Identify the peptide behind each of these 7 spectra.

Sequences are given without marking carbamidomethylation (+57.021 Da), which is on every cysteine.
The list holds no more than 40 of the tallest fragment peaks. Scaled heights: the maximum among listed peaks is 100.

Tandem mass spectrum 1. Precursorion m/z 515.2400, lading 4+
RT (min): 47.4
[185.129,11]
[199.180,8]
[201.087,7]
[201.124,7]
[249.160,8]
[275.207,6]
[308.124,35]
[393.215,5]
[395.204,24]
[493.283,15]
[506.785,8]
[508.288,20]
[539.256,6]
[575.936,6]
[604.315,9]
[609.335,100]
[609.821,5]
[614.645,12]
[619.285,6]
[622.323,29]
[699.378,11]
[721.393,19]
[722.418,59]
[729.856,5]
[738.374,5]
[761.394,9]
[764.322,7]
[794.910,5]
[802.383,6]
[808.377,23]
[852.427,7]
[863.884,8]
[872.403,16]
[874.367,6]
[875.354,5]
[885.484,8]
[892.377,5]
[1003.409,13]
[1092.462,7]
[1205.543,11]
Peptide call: LAEQAERYDEMVESMKK picked at isotope +1
ID confidence: 85%
Other candidates: LAEQ(deam)AERYDEMVESMKK (prob. 5%)
A deamidated peptide is hard to tell from a heavier isotope of the unmodified one.
Cleavages seen: 8 of 16
Annotated peaks under the best match: 622.323 -> y5; 808.377 -> y13^2; 721.393 -> y6; 872.403 -> y14^2; 493.283 -> y4; 185.129 -> b2; 1205.543 -> b10; 604.315 -> y5-H2O; 863.884 -> y14-NH3^2; 852.427 -> y7; 539.256 -> y13^3; 275.207 -> y2

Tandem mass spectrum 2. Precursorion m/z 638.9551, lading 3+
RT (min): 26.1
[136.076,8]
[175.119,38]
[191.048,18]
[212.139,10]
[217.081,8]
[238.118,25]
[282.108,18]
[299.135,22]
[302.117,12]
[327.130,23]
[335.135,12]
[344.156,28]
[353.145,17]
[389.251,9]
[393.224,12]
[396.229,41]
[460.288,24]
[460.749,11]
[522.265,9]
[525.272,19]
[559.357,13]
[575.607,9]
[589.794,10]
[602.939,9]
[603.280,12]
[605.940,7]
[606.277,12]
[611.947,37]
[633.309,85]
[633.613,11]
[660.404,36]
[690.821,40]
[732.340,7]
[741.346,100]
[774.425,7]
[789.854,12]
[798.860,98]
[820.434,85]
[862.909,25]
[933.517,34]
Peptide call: (carb)-M(ox)KDTDSEEEIREAFR
ID confidence: 99%
Other candidates: -
Error: +0.5 ppm
Cleavages seen: 12 of 14
Annotated peaks: 741.346 -> y12^2; 798.860 -> y13^2; 633.309 -> y10^2; 396.229 -> y6^2; 690.821 -> y11^2; 175.119 -> y1; 862.909 -> y14^2; 525.272 -> y8^2; 191.048 -> b1; 393.224 -> y3; 789.854 -> y13-H2O^2; 302.117 -> b2-NH3; 460.749 -> y7^2; 589.794 -> y9^2; 522.265 -> y4; 575.607 -> y14^3; 217.081 -> internal DT; 774.425 -> y6-NH3; 732.340 -> y12-H2O^2

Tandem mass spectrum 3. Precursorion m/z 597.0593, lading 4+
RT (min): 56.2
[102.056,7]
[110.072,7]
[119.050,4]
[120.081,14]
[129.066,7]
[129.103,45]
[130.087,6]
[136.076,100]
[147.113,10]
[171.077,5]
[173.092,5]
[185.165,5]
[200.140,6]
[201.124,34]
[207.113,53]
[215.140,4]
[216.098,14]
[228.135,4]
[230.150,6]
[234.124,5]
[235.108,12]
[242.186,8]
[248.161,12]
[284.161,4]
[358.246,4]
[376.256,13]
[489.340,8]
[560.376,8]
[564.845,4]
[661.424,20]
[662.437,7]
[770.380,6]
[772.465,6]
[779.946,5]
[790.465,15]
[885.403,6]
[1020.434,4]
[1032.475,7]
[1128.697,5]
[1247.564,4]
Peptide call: AYTNFDAERDALNIETAIKTK picked at isotope +1
ID confidence: 90%
Other candidates: -
Cleavages seen: 8 of 20
Annotated peaks: 136.076 -> immonium Y; 207.113 -> a2; 129.103 -> y1-H2O; 661.424 -> y6; 790.465 -> y7; 120.081 -> immonium F; 216.098 -> internal TN; 376.256 -> y3; 248.161 -> y2; 235.108 -> b2; 147.113 -> y1; 242.186 -> internal IK; 560.376 -> y5; 489.340 -> y4; 102.056 -> immonium E; 200.140 -> internal LN-CO; 230.150 -> y2-H2O; 130.087 -> y1-NH3; 173.092 -> internal TA; 228.135 -> internal LN; 358.246 -> y3-H2O

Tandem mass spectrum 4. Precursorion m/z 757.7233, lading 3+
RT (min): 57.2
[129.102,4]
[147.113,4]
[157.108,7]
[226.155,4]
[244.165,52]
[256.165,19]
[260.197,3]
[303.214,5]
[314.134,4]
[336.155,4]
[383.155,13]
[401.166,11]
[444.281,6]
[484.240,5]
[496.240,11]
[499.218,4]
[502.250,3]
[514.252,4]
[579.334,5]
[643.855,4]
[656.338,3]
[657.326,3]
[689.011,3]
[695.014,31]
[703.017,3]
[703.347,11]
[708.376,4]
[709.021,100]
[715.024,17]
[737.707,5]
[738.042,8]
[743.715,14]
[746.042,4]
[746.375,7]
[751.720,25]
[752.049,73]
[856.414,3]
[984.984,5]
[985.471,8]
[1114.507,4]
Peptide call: RQLEEAEEEAQRANASRRK
ID confidence: 90%
Other candidates: -
Error: +0.2 ppm
Cleavages seen: 6 of 18
Annotated peaks: 752.049 -> precursor-NH3^3; 751.720 -> precursor-H2O^3; 579.334 -> y10^2; 303.214 -> y2; 984.984 -> b17^2; 129.102 -> y1-H2O; 147.113 -> y1; 643.855 -> y11^2; 1114.507 -> b9; 708.376 -> y12^2; 856.414 -> b7; 656.338 -> b5

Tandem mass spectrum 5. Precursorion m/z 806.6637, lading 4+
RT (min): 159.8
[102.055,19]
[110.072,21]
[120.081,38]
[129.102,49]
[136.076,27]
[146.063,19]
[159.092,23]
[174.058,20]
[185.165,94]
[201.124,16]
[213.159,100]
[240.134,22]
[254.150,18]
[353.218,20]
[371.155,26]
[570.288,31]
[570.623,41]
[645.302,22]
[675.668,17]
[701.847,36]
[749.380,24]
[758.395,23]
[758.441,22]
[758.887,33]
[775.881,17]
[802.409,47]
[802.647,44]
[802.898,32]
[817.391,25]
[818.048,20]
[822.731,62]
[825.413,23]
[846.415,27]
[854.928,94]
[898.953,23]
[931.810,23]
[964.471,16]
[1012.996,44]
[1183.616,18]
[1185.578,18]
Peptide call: (ac)-MEKEETTRELLLPNWQGSGSHGLTIAQR
ID confidence: 90%
Other candidates: -
Error: +5.1 ppm
Cleavages seen: 8 of 27
Annotated peaks: 854.928 -> y16^2; 822.731 -> b21^3; 802.409 -> precursor-NH3^4; 570.623 -> y16^3 13C; 701.847 -> b11^2; 570.288 -> y16^3; 846.415 -> y16-NH3^2; 749.380 -> y14^2; 758.395 -> b12^2; 159.092 -> immonium W; 931.810 -> y25^3; 645.302 -> b10^2; 110.072 -> immonium H; 174.058 -> b1; 146.063 -> a1; 102.055 -> immonium E; 1183.616 -> y12

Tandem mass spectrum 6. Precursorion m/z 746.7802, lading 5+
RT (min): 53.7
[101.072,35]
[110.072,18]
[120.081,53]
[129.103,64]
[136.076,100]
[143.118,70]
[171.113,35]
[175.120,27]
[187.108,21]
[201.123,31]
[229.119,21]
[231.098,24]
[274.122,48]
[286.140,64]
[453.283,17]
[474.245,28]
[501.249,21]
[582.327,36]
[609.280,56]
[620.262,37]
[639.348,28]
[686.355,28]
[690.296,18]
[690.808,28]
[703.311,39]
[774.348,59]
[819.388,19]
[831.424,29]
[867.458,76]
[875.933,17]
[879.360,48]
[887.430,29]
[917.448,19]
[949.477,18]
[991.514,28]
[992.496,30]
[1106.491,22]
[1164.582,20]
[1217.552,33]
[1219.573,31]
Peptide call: (ac)-SKGPAVGIDLGTTYSCVGVFQHGKVEIIANDQGNR
ID confidence: 90%
Other candidates: -
Error: +1.8 ppm
Cleavages seen: 11 of 34
Annotated peaks: 136.076 -> immonium Y; 867.458 -> b9; 143.118 -> internal AV-CO; 286.140 -> internal GID; 774.348 -> y7; 120.081 -> immonium F; 703.311 -> y6; 582.327 -> b6; 101.072 -> immonium Q; 171.113 -> internal AV; 201.123 -> internal ID-CO; 887.430 -> y8; 831.424 -> y15-NH3^2; 991.514 -> y18^2; 474.245 -> y4; 639.348 -> b7; 175.120 -> y1; 229.119 -> internal ID; 1164.582 -> y21^2; 917.448 -> y25^3; 110.072 -> immonium H

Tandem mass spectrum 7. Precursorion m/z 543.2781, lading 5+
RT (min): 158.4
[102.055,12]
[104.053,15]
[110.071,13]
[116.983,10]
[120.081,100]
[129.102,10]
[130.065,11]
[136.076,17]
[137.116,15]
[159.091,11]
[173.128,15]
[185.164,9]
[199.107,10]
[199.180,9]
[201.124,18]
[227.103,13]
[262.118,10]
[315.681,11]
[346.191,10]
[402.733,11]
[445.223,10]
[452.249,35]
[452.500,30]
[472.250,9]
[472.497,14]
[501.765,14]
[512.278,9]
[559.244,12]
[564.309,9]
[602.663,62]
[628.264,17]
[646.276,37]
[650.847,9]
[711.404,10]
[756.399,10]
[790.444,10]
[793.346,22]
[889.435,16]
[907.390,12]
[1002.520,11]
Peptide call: ERDSASFNPELLTHILDGSPEKTR
ID confidence: 90%
Other candidates: -
Error: +1.0 ppm
Cleavages seen: 8 of 23
Annotated peaks: 120.081 -> immonium F; 602.663 -> y16^3; 646.276 -> b6; 793.346 -> b7; 628.264 -> b6-H2O; 889.435 -> y8; 501.765 -> y9^2; 110.071 -> immonium H; 227.103 -> internal PE; 102.055 -> a1; 559.244 -> b5; 907.390 -> b8; 1002.520 -> y9; 315.681 -> y5^2; 790.444 -> y14^2; 756.399 -> y7-H2O; 199.107 -> internal PE-CO; 262.118 -> internal FN; 445.223 -> y8^2

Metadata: The analysed material came from Homo sapiens. enzyme=trypsin. The peptide ions were fragmented by HCD.